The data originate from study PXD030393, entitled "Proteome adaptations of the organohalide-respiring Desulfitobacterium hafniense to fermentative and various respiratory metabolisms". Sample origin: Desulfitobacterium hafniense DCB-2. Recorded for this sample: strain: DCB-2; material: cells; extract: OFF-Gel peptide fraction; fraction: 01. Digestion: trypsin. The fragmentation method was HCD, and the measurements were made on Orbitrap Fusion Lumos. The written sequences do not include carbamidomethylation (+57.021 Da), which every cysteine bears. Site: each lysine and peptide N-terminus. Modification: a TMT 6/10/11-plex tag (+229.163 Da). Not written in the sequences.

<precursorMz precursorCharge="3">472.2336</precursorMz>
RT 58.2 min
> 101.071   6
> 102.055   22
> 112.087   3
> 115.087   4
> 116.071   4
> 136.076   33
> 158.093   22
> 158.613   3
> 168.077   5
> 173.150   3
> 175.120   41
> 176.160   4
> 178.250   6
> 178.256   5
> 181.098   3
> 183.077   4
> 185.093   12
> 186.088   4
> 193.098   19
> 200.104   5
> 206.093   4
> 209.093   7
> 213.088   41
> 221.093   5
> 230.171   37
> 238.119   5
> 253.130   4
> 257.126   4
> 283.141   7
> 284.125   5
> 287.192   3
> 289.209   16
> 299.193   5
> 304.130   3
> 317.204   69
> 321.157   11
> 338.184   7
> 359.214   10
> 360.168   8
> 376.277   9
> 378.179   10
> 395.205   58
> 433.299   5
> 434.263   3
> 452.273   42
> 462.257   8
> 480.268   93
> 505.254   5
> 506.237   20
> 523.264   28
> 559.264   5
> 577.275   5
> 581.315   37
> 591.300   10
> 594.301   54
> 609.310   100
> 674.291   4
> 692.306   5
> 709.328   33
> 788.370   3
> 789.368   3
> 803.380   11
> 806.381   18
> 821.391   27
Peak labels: y1 = 175.120; y2 = 338.184; y3 = 395.205; y4 = 523.264; y5 = 594.301; y6 = 709.328; y7 = 806.381; b1 = 317.204; b2 = 480.268; b3 = 609.310; b5 = 821.391; y1-NH3 = 158.093; y2-NH3 = 321.157; y3-NH3 = 378.179; y4-H2O = 505.254; y4-NH3 = 506.237; y5-NH3 = 577.275; y6-NH3 = 692.306; y7-H2O = 788.370; b2-H2O = 462.257; b3-H2O = 591.300; b5-H2O = 803.380; a1 = 289.209; a2 = 452.273; a3 = 581.315; PD-CO internal = 185.093; QG internal = 186.088; GY-CO internal = 193.098; AQ internal = 200.104; PD internal = 213.088; GY internal = 221.093; AQG internal = 257.126; PDA internal = 284.125; imm. Q = 101.071; imm. E = 102.055; imm. R-NH3 = 112.087; imm. Y = 136.076; cleaved tag = 230.171
Sequence: SYEPDAQGYR (0.99)
Modifications: only the fixed ones | Formula: C59[13C]4H92N15[15N]O21 | Precursor error: +4.4 ppm | Matched intensity: 88% | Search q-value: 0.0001 | Species: Desulfitobacterium hafniense | Measured neutral mass: 1413.679 Da | Order not shown by the fragments: none